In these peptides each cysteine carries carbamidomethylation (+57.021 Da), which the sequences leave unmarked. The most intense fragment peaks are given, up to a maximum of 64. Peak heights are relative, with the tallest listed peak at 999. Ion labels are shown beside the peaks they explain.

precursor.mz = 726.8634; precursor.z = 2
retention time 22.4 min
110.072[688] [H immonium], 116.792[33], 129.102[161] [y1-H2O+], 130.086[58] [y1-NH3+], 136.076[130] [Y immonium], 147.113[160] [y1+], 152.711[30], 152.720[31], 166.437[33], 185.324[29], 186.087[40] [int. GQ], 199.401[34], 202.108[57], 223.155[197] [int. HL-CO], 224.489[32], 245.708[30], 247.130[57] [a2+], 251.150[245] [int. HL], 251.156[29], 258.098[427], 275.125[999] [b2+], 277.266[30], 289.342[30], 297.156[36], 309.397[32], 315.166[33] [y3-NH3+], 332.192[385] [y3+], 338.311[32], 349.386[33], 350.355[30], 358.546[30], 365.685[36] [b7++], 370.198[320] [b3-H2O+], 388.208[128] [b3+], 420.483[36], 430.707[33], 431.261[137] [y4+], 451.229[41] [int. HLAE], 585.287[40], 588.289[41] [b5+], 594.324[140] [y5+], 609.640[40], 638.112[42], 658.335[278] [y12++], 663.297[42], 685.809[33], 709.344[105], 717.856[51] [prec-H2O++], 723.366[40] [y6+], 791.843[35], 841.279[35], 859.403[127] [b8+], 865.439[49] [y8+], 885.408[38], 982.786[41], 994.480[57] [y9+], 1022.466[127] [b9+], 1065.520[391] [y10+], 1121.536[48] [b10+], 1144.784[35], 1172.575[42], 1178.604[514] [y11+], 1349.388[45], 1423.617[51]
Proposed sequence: HHLAEAAEYVGQK
Confidence in the match: confident
Other candidates: none in contention
Formula: C64H97N19O20 | Monoisotopic mass: 1451.7157 Da | Intensity explained: 77% | Cleavages seen: 10 of 12 | Precursor neutral mass: 1451.712 Da

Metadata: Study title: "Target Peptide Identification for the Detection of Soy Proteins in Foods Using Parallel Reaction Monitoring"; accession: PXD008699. The biological material was derived from Glycine max. The sample: material: seed (soy ingredient); extract: Tris-HCl urea DTT PVPP buffer, tryptic digest. Enzymatic digestion was performed using trypsin. Fragmentation was carried out by HCD, with Q Exactive as the instrument.